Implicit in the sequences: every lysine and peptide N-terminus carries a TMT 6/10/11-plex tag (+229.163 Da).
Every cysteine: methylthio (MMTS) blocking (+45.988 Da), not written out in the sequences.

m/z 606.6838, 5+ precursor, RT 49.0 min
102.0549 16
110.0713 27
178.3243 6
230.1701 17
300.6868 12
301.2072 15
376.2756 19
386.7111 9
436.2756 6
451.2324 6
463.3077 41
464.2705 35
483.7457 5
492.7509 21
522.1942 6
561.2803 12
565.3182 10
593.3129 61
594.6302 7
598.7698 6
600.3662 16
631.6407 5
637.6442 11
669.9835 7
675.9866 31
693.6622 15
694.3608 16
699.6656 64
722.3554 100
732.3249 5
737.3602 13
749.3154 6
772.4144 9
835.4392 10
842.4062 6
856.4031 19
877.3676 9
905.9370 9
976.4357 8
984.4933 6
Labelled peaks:
102.0549  imm(E)
110.0713  imm(H)
230.1701  intact tag
300.6868  y3++
301.2072  b1+
376.2756  y1+
386.7111  y5++
436.2756  a2+
451.2324  y6++
463.3077  y2+
464.2705  b2+
492.7509  y7-H3PO4++
561.2803  y8-H3PO4++
565.3182  a3+
593.3129  b3+
600.3662  y3+
694.3608  a4+
722.3554  b4+
732.3249  y16+++
772.4144  y5+
835.4392  b5+
856.4031  b12++
905.9370  b13++
984.4933  y7-H3PO4+
First choice: AYEEIADEERFEVHT(ph)EGDHSK
Posterior probability: 99%
Precursor error: -1.0 ppm | Share of listed intensity explained: 71% | From protein: Myomesin 2 (Myom2, Q14BI5) | Residues: 946-966 | Taxon: Mus musculus | Precursor neutral mass: 3028.383 Da | Stretches of unproven order: A6-E12, H14-T15, G17-D18

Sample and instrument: The sample was obtained from Mus musculus. Sample conditions: strain: C57BL/6J; material: quadriceps muscle; extract: TiO2 phosphopeptide enrichment (acetyl-lysine flow-through); sex: male; mixed groups: young, aged, aged + Corylin, pooled reference. For digestion, trypsin was used. Instrument = Orbitrap Fusion Lumos.